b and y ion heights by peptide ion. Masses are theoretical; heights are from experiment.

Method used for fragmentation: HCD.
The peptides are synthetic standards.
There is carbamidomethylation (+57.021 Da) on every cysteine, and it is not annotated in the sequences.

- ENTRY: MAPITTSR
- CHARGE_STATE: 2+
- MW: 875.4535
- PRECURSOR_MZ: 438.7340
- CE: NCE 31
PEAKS
MZ: 175.119 RelativeIntensity: 4 annotation: y_1+
MZ: 203.085 RelativeIntensity: 12 annotation: b_2+
MZ: 262.151 RelativeIntensity: 2 annotation: y_2+
MZ: 300.138 RelativeIntensity: 2 annotation: b_3+
MZ: 337.695 RelativeIntensity: 98 annotation: y_6++
MZ: 363.199 RelativeIntensity: 7 annotation: y_3+
MZ: 373.214 RelativeIntensity: 2 annotation: y_7++
MZ: 464.246 RelativeIntensity: 100 annotation: y_4+
MZ: 577.330 RelativeIntensity: 35 annotation: y_5+
MZ: 674.383 RelativeIntensity: 69 annotation: y_6+
MZ: 745.420 RelativeIntensity: 10 annotation: y_7+
//

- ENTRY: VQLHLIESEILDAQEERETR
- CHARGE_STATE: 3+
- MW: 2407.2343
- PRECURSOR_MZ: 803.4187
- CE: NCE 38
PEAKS
MZ: 175.119 RelativeIntensity: 49 annotation: y_1+
MZ: 228.134 RelativeIntensity: 77 annotation: b_2+
MZ: 276.167 RelativeIntensity: 47 annotation: y_2+
MZ: 341.218 RelativeIntensity: 48 annotation: b_3+
MZ: 405.209 RelativeIntensity: 6 annotation: y_3+
MZ: 478.277 RelativeIntensity: 27 annotation: b_4+
MZ: 509.749 RelativeIntensity: 100 annotation: y_8++
MZ: 561.310 RelativeIntensity: 5 annotation: y_4+
MZ: 591.361 RelativeIntensity: 13 annotation: b_5+
MZ: 623.805 RelativeIntensity: 6 annotation: y_10++
MZ: 680.347 RelativeIntensity: 15 annotation: y_11++
MZ: 690.353 RelativeIntensity: 15 annotation: y_5+
MZ: 788.384 RelativeIntensity: 36 annotation: y_13++
MZ: 852.905 RelativeIntensity: 32 annotation: y_14++
MZ: 909.447 RelativeIntensity: 96 annotation: y_15++
MZ: 965.989 RelativeIntensity: 71 annotation: y_16++
MZ: 1018.491 RelativeIntensity: 23 annotation: y_8+
MZ: 1034.519 RelativeIntensity: 27 annotation: y_17++
MZ: 1091.061 RelativeIntensity: 20 annotation: y_18++
//

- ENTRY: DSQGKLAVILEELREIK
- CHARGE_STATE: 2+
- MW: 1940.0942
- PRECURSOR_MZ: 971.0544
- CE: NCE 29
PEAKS
MZ: 147.113 RelativeIntensity: 9 annotation: y_1+
MZ: 203.066 RelativeIntensity: 3 annotation: b_2+
MZ: 260.197 RelativeIntensity: 10 annotation: y_2+
MZ: 331.125 RelativeIntensity: 9 annotation: b_3+
MZ: 388.146 RelativeIntensity: 26 annotation: b_4+
MZ: 389.239 RelativeIntensity: 5 annotation: y_3+
MZ: 516.241 RelativeIntensity: 21 annotation: b_5+
MZ: 545.341 RelativeIntensity: 13 annotation: y_4+
MZ: 629.325 RelativeIntensity: 58 annotation: b_6+
MZ: 658.425 RelativeIntensity: 24 annotation: y_5+
MZ: 700.362 RelativeIntensity: 34 annotation: b_7+
MZ: 776.938 RelativeIntensity: 6 annotation: b_14++
MZ: 777.485 RelativeIntensity: 13 annotation: y_13++
MZ: 787.467 RelativeIntensity: 19 annotation: y_6+
MZ: 799.431 RelativeIntensity: 39 annotation: b_8+
MZ: 805.996 RelativeIntensity: 29 annotation: y_14++
MZ: 841.460 RelativeIntensity: 44 annotation: b_15++
MZ: 870.025 RelativeIntensity: 12 annotation: y_15++
MZ: 898.002 RelativeIntensity: 70 annotation: b_16++
MZ: 912.515 RelativeIntensity: 24 annotation: b_9+
MZ: 913.541 RelativeIntensity: 100 annotation: y_16++
MZ: 916.510 RelativeIntensity: 31 annotation: y_7+
MZ: 1025.599 RelativeIntensity: 9 annotation: b_10+
MZ: 1029.594 RelativeIntensity: 55 annotation: y_8+
MZ: 1142.678 RelativeIntensity: 63 annotation: y_9+
MZ: 1154.642 RelativeIntensity: 5 annotation: b_11+
MZ: 1241.746 RelativeIntensity: 43 annotation: y_10+
MZ: 1283.684 RelativeIntensity: 6 annotation: b_12+
MZ: 1312.783 RelativeIntensity: 49 annotation: y_11+
MZ: 1425.868 RelativeIntensity: 27 annotation: y_12+
//

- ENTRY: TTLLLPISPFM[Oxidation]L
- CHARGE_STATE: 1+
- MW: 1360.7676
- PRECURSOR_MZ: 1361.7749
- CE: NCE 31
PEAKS
MZ: 203.103 RelativeIntensity: 5 annotation: b_2+
MZ: 279.137 RelativeIntensity: 36 annotation: y_2+
MZ: 316.187 RelativeIntensity: 33 annotation: b_3+
MZ: 426.206 RelativeIntensity: 15 annotation: y_3+
MZ: 429.271 RelativeIntensity: 36 annotation: b_4+
MZ: 523.258 RelativeIntensity: 100 annotation: y_4+
MZ: 542.355 RelativeIntensity: 6 annotation: b_5+
MZ: 610.291 RelativeIntensity: 70 annotation: y_5+
MZ: 639.408 RelativeIntensity: 7 annotation: b_6+
MZ: 723.375 RelativeIntensity: 2 annotation: y_6+
MZ: 820.427 RelativeIntensity: 59 annotation: y_7+
MZ: 933.511 RelativeIntensity: 9 annotation: y_8+
//

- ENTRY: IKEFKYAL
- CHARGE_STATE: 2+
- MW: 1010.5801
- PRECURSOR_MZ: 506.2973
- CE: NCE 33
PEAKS
MZ: 132.102 RelativeIntensity: 61 annotation: y_1+
MZ: 203.139 RelativeIntensity: 38 annotation: y_2+
MZ: 242.186 RelativeIntensity: 54 annotation: b_2+
MZ: 366.202 RelativeIntensity: 8 annotation: y_3+
MZ: 371.229 RelativeIntensity: 27 annotation: b_3+
MZ: 440.750 RelativeIntensity: 14 annotation: b_7++
MZ: 449.755 RelativeIntensity: 100 annotation: y_7++
MZ: 494.297 RelativeIntensity: 40 annotation: y_4+
MZ: 518.297 RelativeIntensity: 5 annotation: b_4+
MZ: 641.366 RelativeIntensity: 35 annotation: y_5+
MZ: 646.392 RelativeIntensity: 9 annotation: b_5+
MZ: 809.456 RelativeIntensity: 8 annotation: b_6+
MZ: 880.493 RelativeIntensity: 9 annotation: b_7+
MZ: 898.503 RelativeIntensity: 32 annotation: y_7+
//

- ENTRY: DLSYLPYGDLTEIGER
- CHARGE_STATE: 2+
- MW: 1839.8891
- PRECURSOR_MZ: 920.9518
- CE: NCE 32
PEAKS
MZ: 175.119 RelativeIntensity: 3 annotation: y_1+
MZ: 229.118 RelativeIntensity: 11 annotation: b_2+
MZ: 316.150 RelativeIntensity: 14 annotation: b_3+
MZ: 361.183 RelativeIntensity: 4 annotation: y_3+
MZ: 474.267 RelativeIntensity: 5 annotation: y_4+
MZ: 479.214 RelativeIntensity: 6 annotation: b_4+
MZ: 592.298 RelativeIntensity: 2 annotation: b_5+
MZ: 603.310 RelativeIntensity: 2 annotation: y_5+
MZ: 625.307 RelativeIntensity: 11 annotation: y_11++
MZ: 681.849 RelativeIntensity: 2 annotation: y_12++
MZ: 704.357 RelativeIntensity: 3 annotation: y_6+
MZ: 817.441 RelativeIntensity: 11 annotation: y_7+
MZ: 932.468 RelativeIntensity: 2 annotation: y_8+
MZ: 989.490 RelativeIntensity: 11 annotation: y_9+
MZ: 1152.553 RelativeIntensity: 7 annotation: y_10+
MZ: 1249.606 RelativeIntensity: 100 annotation: y_11+
MZ: 1362.690 RelativeIntensity: 9 annotation: y_12+
MZ: 1525.753 RelativeIntensity: 2 annotation: y_13+
//

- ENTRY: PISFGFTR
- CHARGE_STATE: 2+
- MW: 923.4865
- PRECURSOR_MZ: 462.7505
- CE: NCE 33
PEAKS
MZ: 175.119 RelativeIntensity: 16 annotation: y_1+
MZ: 211.144 RelativeIntensity: 11 annotation: b_2+
MZ: 276.167 RelativeIntensity: 2 annotation: y_2+
MZ: 298.176 RelativeIntensity: 3 annotation: b_3+
MZ: 480.257 RelativeIntensity: 10 annotation: y_4+
MZ: 627.325 RelativeIntensity: 12 annotation: y_5+
MZ: 714.357 RelativeIntensity: 100 annotation: y_6+
MZ: 827.441 RelativeIntensity: 27 annotation: y_7+
//

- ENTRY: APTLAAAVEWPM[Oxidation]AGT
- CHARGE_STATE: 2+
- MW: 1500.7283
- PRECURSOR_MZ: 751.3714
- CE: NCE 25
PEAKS
MZ: 120.066 RelativeIntensity: 3 annotation: y_1+
MZ: 169.097 RelativeIntensity: 2 annotation: b_2+
MZ: 177.087 RelativeIntensity: 2 annotation: y_2+
MZ: 248.124 RelativeIntensity: 4 annotation: y_3+
MZ: 270.145 RelativeIntensity: 5 annotation: b_3+
MZ: 383.229 RelativeIntensity: 13 annotation: b_4+
MZ: 395.159 RelativeIntensity: 4 annotation: y_4+
MZ: 454.266 RelativeIntensity: 20 annotation: b_5+
MZ: 492.212 RelativeIntensity: 100 annotation: y_5+
MZ: 525.303 RelativeIntensity: 24 annotation: b_6+
MZ: 596.340 RelativeIntensity: 30 annotation: b_7+
MZ: 678.292 RelativeIntensity: 23 annotation: y_6+
MZ: 695.409 RelativeIntensity: 25 annotation: b_8+
MZ: 807.334 RelativeIntensity: 6 annotation: y_7+
MZ: 824.451 RelativeIntensity: 33 annotation: b_9+
MZ: 906.403 RelativeIntensity: 7 annotation: y_8+
MZ: 977.440 RelativeIntensity: 2 annotation: y_9+
MZ: 1010.531 RelativeIntensity: 46 annotation: b_10+
MZ: 1048.477 RelativeIntensity: 2 annotation: y_10+
MZ: 1107.583 RelativeIntensity: 3 annotation: b_11+
MZ: 1254.619 RelativeIntensity: 7 annotation: b_12+
MZ: 1325.656 RelativeIntensity: 1 annotation: b_13+
//